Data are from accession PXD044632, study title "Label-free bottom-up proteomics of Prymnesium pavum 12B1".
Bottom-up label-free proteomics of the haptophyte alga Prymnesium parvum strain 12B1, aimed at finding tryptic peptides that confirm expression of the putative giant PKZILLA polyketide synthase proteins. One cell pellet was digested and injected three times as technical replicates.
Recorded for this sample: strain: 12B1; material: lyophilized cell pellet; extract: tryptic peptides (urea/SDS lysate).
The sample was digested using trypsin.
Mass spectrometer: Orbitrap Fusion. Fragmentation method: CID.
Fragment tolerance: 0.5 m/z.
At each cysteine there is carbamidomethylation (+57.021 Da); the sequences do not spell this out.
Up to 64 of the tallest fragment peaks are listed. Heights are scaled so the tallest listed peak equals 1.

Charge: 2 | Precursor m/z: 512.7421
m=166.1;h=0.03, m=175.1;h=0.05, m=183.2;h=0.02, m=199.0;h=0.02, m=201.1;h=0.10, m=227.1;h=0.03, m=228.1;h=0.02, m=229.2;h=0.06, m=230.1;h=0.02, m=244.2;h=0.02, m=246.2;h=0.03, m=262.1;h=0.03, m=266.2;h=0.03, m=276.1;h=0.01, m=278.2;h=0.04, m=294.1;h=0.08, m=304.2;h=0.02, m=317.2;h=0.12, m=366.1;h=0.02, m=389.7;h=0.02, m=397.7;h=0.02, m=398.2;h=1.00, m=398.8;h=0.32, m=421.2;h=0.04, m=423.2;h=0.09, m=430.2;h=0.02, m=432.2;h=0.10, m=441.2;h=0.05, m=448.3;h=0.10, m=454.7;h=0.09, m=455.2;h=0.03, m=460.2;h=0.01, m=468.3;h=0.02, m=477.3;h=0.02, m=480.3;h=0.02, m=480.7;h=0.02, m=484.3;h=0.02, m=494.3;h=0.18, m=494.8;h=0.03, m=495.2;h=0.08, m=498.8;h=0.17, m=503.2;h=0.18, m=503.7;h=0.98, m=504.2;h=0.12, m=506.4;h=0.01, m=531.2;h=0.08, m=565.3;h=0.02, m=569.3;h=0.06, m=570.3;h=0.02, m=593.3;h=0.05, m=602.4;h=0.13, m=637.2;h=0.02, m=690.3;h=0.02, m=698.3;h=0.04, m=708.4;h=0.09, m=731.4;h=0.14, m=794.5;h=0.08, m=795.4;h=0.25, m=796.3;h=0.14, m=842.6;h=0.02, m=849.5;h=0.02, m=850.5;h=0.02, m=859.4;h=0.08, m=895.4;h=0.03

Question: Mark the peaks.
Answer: y1 (175.1), y2 (246.2), y3 (317.2), y4 (432.2), y5 (531.2), y6 (602.4), y7 (731.4), y8 (859.4), y8^2 (430.2), b1 (166.1), b2 (294.1), b3 (423.2), b4 (494.3), b5 (593.3), b6 (708.4), y2-NH3 (229.2), b2-H2O (276.1), b4-NH3 (477.3), b6-H2O (690.3), parent-H2O^2 (503.7)

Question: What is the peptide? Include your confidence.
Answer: {"(+27.99)-HQEAVDAAR": "90%"}

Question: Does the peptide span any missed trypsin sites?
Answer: No.

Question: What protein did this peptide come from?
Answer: Clathrin heavy chain (AB1Y20_005212, A0AB34J4Q6), residues 638 to 646.

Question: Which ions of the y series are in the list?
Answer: y1, y2, y3, y4, y5, y6, y7 and y8.

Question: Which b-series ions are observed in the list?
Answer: b1, b2, b3, b4, b5 and b6.